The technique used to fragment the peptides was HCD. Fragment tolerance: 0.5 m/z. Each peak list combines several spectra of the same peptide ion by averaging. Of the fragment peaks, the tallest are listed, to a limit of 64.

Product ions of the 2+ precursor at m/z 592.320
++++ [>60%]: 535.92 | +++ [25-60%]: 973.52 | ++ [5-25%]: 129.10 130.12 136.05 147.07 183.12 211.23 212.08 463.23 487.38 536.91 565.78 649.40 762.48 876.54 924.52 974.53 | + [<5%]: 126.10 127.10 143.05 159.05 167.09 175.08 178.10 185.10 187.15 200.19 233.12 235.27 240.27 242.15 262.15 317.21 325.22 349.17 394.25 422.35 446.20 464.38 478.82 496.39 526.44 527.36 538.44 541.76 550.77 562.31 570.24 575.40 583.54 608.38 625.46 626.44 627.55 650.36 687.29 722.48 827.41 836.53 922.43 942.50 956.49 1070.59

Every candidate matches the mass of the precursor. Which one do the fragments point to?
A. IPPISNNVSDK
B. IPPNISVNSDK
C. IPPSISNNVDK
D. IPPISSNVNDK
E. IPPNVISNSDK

Option B. b and y ions matched to peaks: 11 for A, 16 for B, 9 for C, 9 for D and 13 for E.

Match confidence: very high
Matched peaks: y1-H2O = 129.10; y1 = 147.07; a2 = 183.12; b2 = 211.23; y2 = 262.15; y3 = 349.17; a4 = 394.25; b4 = 422.35; y4-NH3 = 446.20; y4 = 463.23; y9++ = 487.38; y10++ = 535.92; y5 = 562.31; y6 = 649.40; y6 M+1 = 650.36; y7 = 762.48; y8 = 876.54; b9 = 922.43; y9-NH3 = 956.49; y9 = 973.52; y9 M+1 = 974.53; y10 = 1070.59